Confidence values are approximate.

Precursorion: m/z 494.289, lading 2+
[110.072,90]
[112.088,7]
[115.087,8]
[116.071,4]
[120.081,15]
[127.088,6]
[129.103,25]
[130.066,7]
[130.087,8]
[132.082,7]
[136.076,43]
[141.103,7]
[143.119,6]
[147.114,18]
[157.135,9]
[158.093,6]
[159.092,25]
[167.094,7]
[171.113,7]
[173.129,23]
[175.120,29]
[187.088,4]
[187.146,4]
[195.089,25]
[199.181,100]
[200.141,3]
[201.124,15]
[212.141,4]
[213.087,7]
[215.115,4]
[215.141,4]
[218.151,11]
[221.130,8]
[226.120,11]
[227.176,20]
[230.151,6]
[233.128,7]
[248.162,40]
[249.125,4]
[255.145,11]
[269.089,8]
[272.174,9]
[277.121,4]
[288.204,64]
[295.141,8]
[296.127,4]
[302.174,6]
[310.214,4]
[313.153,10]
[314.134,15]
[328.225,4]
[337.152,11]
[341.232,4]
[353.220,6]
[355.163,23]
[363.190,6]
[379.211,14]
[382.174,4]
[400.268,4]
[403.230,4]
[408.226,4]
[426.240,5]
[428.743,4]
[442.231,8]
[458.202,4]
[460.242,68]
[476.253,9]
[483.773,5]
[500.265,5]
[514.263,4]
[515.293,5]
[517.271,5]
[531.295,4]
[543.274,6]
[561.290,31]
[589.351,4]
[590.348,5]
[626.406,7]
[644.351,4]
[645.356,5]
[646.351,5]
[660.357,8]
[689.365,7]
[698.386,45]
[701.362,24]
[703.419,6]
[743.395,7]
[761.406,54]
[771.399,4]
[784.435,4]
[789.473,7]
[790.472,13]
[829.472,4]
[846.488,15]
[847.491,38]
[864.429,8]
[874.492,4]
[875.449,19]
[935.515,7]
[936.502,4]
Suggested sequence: LITVTPDTK
Est. probability: 99%
Other contenders: none close
PTMs: none; Explained intensity: 33%; Bond coverage: 8 of 8; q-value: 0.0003; Precursor neutral mass: 986.563 Da; Residues the ladder does not order: none
Ions assigned: 129.103 [y(1)-18], 130.087 [y(1)-17], 147.114 [y(1)], 199.181 [a(2)], 227.176 [b(2)], 230.151 [y(2)-18], 248.162 [y(2)], 296.127 [internal TPD-18], 302.174 [internal TVT], 310.214 [b(3)-18], 314.134 [internal TPD], 328.225 [b(3)], 363.190 [y(3)], 428.743 [y(8)-18^2], 442.231 [y(4)-18], 460.242 [y(4)], 561.290 [y(5)], 660.357 [y(6)], 743.395 [y(7)-18], 761.406 [y(7)], 874.492 [y(8)]

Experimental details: The proteins had been digested by trypsin. Frag. method: HCD.